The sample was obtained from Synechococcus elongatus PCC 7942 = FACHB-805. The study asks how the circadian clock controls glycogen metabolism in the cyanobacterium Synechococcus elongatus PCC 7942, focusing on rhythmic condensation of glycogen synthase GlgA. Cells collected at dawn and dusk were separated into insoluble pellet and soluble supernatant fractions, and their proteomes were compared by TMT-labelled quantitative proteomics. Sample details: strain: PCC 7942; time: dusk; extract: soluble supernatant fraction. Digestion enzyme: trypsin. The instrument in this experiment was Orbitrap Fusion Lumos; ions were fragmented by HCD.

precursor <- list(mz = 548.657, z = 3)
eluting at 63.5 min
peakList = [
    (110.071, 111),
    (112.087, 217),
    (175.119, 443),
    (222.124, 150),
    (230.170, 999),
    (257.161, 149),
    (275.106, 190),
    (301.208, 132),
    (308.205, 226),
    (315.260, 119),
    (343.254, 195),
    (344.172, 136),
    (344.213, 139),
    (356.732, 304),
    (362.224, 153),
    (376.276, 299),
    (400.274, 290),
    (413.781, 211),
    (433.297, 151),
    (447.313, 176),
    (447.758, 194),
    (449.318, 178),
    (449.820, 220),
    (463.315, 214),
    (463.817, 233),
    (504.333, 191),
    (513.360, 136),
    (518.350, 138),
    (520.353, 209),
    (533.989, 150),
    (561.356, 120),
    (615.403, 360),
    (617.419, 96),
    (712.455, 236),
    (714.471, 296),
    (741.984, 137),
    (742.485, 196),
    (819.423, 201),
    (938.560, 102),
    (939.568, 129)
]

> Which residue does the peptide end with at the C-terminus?
Residue: lysine (K).

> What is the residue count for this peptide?
The peptide is 11 residues long.

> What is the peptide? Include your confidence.
[TMT6plex]-LM[Oxidation]NSQLPPAAK[TMT6plex] (secure)

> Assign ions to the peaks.
mz,ion
376.276,y1
447.313,y2
518.350,y3
615.403,y4
308.205,y4++
712.455,y5
356.732,y5++
343.254,b1
819.423,b5
315.260,a1
230.170,cleaved tag

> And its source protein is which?
ATPase (Synpcc7942_0260, Q31RM7), residues 403 to 413 (not unique: other genes encoding it, 1).